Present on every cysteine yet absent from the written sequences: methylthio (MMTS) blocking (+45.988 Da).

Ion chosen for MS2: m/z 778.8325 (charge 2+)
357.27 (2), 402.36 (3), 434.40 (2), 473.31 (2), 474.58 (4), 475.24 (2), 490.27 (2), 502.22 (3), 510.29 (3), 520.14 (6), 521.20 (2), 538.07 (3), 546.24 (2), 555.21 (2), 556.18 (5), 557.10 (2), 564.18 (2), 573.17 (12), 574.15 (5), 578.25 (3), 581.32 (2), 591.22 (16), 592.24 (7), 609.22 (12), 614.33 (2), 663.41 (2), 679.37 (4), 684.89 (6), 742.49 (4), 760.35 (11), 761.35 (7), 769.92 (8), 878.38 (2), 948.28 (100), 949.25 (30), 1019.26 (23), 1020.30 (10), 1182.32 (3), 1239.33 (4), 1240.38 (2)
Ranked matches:
1) TSEGYAPGDSSAGSDR: fairly confident, 90%
Modified residues: none
Elemental formula: C61H93N19O29
Precursor error: +7.6 ppm
Matched intensity: 71%
Bonds covered: 5 of 15
Stretches of unproven order: T1-S2, E3-G4, P7-D9, S10-R16
Fragment assignments:
- 679.37: y7
- 948.28: y10
- 474.58: y10++
- 1019.26: y11
- 1182.32: y12
- 684.89: y14++
- 538.07: b5
- 609.22: b6
- 878.38: b9
- 520.14: b5-H2O
- 591.22: b6-H2O
- 769.92: parent-H2O++
- 521.20: b5-H2O iso1
- 949.25: y10 iso1
- 1020.30: y11 iso1

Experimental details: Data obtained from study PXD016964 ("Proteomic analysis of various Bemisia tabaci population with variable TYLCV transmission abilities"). Organism(s): Bemisia tabaci. Recorded for this sample: material: whole adult insects; medium: cotton seedlings. Proteins were proteolysed with trypsin. Instrument | LTQ Orbitrap Velos. Fragment masses are of low resolution, good to about 0.5 m/z.